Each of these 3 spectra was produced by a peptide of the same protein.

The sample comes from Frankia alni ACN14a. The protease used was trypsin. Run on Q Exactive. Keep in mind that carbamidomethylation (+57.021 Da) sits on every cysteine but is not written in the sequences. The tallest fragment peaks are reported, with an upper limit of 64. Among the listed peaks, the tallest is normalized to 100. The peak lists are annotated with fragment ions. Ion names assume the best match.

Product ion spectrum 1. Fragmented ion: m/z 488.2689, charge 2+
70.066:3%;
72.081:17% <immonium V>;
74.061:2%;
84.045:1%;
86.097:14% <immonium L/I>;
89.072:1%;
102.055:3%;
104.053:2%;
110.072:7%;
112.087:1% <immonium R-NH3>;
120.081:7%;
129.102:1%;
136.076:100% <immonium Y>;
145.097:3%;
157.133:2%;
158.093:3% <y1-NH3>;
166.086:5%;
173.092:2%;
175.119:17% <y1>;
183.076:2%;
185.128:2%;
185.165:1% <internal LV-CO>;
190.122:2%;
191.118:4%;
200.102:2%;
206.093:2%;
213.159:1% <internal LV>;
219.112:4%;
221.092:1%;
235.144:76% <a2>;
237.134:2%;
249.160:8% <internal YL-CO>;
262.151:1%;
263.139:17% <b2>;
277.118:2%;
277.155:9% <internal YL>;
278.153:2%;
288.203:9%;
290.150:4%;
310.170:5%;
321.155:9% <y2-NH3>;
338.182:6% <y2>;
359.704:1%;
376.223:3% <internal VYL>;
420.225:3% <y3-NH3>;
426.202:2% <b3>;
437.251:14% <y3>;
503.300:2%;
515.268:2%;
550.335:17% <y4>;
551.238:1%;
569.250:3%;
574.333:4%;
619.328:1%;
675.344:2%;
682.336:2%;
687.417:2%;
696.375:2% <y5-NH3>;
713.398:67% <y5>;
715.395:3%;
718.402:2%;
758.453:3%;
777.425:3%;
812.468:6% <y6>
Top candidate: YVYLVYR (0.99)

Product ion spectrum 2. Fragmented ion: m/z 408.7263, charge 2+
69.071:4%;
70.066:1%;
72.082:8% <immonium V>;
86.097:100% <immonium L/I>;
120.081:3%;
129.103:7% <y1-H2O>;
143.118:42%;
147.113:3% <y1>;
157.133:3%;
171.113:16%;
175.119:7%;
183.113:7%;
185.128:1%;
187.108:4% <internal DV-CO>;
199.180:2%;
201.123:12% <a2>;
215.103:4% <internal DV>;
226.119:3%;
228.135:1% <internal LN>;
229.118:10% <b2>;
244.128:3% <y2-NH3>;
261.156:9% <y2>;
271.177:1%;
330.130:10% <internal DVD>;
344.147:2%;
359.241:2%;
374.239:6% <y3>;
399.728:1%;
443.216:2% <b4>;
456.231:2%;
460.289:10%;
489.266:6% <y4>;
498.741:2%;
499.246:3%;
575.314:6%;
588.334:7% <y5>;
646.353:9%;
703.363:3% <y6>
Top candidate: IDVDLNK (0.99)

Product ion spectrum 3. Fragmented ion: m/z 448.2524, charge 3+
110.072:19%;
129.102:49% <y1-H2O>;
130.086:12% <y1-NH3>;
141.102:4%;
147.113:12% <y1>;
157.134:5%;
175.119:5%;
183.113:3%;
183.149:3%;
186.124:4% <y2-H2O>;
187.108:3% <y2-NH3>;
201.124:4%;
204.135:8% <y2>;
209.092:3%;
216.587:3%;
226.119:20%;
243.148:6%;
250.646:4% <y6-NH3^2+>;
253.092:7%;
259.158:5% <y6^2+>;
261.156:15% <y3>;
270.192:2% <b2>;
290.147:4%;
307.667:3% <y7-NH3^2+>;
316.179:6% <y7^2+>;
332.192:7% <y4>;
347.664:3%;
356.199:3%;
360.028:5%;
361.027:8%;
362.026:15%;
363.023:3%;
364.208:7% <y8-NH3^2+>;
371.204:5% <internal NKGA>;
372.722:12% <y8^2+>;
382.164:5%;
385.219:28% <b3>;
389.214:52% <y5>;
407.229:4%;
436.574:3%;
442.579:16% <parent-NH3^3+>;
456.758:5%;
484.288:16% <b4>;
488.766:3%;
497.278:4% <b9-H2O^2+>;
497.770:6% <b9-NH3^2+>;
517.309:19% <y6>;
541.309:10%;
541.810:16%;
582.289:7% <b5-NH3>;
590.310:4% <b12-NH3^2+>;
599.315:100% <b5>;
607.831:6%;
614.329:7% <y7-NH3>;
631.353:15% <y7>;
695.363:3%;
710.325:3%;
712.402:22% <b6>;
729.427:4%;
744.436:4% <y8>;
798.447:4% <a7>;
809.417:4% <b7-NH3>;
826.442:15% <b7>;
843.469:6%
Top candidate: RIDVDLNKGAGGK (0.99)

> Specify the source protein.
MABP domain-containing protein (FRAAL0413, Q0RTL0).

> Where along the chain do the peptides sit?
IDVDLNK (68-74), RIDVDLNKGAGGK (116-128), YVYLVYR (129-135).

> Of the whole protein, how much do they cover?
Coverage 20% (27/137 residues).